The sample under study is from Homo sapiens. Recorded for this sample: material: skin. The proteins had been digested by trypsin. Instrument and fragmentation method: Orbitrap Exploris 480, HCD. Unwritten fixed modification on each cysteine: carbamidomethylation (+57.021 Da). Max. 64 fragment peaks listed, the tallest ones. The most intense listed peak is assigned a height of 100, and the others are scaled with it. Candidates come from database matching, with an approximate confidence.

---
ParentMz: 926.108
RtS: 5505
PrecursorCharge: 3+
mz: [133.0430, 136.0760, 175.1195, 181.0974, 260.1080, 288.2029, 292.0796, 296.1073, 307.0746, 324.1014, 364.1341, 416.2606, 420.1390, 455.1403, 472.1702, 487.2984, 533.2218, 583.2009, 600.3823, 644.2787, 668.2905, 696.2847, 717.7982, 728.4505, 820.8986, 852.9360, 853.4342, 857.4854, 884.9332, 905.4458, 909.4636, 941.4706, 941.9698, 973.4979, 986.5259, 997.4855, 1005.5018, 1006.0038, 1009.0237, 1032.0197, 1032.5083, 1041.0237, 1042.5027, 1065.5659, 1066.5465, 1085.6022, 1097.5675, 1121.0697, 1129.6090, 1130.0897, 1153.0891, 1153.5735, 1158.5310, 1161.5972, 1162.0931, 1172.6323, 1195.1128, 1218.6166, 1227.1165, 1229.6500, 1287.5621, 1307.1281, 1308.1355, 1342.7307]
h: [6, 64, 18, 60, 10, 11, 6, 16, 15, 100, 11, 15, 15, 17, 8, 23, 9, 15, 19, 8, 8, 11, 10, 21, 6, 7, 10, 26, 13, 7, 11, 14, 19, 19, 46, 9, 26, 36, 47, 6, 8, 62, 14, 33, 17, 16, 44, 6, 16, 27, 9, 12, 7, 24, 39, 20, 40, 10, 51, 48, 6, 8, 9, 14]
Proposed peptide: YCMQLAQIQEM(ox)IGSVEEQLAQLR with a sodium ion in place of a proton (+21.982 Da) (unlocalised) [0.90]
Protein's organism: Homo sapiens; Observed mass: 2775.302 Da
Fragment annotation: immonium C(cam) 133.0430; immonium Y 136.0760; y1 175.1195; internal MQ 260.1080; y2 288.2029; internal CM 292.0796; a2 296.1073; b2 324.1014; y3 416.2606; internal CMQ 420.1390; b3 455.1403; y4 487.2984; internal CMQL 533.2218; b4 583.2009; y5 600.3823; a5 668.2905; b5 696.2847; y6 728.4505; y14++ 820.8986; y15-CH4SO++ 852.9360; y15-CH4SO++ isotope 853.4342; y7 857.4854; y15++ 884.9332; y16++ 941.4706; y16++ isotope 941.9698; y17-CH4SO++ 973.4979; y8 986.5259; y17++ 1005.5018; y17++ isotope 1006.0038; y18-CH4SO++ 1009.0237; y18-H2O++ 1032.0197; y18-NH3++ 1032.5083; y18++ 1041.0237; y19-CH4SO++ 1065.5659; y9 1085.6022; y19++ 1097.5675; y20-NH3++ 1153.0891; y20++ 1161.5972; y20++ isotope 1162.0931; y10 1172.6323; y21-CH4SO++ 1195.1128; y21-NH3++ 1218.6166; y21++ 1227.1165; y11 1229.6500; b10 1287.5621; y22++ 1307.1281; y12 1342.7307